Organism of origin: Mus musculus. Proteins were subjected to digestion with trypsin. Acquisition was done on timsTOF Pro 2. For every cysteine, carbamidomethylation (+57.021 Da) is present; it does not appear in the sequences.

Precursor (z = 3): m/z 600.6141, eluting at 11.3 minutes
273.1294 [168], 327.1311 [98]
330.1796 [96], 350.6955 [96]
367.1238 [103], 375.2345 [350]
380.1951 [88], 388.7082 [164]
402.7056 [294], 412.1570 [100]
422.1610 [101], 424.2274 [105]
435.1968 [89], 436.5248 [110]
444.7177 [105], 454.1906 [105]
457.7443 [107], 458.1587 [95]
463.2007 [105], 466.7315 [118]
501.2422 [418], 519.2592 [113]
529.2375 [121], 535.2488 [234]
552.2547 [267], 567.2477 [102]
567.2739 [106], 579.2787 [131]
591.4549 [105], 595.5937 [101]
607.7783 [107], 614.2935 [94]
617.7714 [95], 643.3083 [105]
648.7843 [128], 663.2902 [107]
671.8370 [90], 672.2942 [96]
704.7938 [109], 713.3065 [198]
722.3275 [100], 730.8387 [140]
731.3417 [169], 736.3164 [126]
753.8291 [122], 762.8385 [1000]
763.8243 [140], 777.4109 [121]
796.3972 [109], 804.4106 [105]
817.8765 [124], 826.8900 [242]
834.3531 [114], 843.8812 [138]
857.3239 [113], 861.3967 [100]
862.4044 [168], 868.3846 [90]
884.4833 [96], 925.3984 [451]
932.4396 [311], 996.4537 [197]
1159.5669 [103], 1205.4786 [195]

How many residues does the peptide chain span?
Peptide length = 16 residues.

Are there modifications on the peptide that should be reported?
Yes. What should be reported: oxidation on M15.

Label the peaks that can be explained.
y_8: 868.3846
y_9 +G: 925.3984
y_9++: 463.2007
y_10 +A: 996.4537
y_11++ +H: 567.2477
y_12++ +Y: 648.7843
y_13++ +E: 713.3065
y_14++ +V: 762.8385
y_15++ +K: 826.8900
b_3 +FKV: 375.2345
b_6 +EYH: 804.4106
b_6++: 402.7056
b_8++ +AG: 466.7315
y_10-CH4SO: 932.4396
y_13-NH3++: 704.7938
y_14-CH4SO++: 730.8387
y_14-H2O++: 753.8291
y_15-H2O++: 817.8765
b_11-H2O: 1159.5669
int. VEYH: 529.2375
y_14-CH4SO++ isotope: 731.3417

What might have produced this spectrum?
1) FKVEYHAGGSTQNSM[Oxidation]K | 0.99

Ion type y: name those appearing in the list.
y8, y9, y10, y11, y12, y13, y14 and y15.

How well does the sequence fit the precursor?
m/z (calc) = 600.6176; error = -5.8 ppm.

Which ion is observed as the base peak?
m/z 762.8385 is y_14++: the last 14 residues (VEYHAGGSTQNSMK), charge 2+.

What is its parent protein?
Adenosine kinase (Adk, P55264), residues 72 to 87.